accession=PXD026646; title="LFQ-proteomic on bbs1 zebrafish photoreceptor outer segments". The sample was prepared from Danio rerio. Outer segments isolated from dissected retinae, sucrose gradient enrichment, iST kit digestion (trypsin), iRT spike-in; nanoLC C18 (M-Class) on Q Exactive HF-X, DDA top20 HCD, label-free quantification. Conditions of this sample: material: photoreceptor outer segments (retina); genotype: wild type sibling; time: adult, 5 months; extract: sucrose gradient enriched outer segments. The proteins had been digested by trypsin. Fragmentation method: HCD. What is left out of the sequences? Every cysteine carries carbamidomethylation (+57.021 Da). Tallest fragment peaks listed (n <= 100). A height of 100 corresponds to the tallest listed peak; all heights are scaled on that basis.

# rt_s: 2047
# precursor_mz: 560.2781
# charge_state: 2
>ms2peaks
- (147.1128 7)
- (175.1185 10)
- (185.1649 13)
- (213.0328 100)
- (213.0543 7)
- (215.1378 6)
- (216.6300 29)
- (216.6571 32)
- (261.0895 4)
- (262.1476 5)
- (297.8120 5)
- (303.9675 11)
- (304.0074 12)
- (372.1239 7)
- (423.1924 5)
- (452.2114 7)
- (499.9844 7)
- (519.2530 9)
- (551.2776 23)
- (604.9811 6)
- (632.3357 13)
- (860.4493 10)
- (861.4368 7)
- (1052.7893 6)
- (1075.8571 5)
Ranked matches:
  QMEVLQESR [0.99]
Modified residues: none
Elemental formula: C45H78N14O17S
Intensity explained: 22%
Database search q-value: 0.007
Order not shown by the fragments: Q1-M2, E3-V4, Q6-E7
Fragment annotation:
175.12,y_1
262.15,y_2
372.12,b_3-NH3
519.25,y_4
551.28,prec-H2O^2
632.34,y_5
860.45,y_7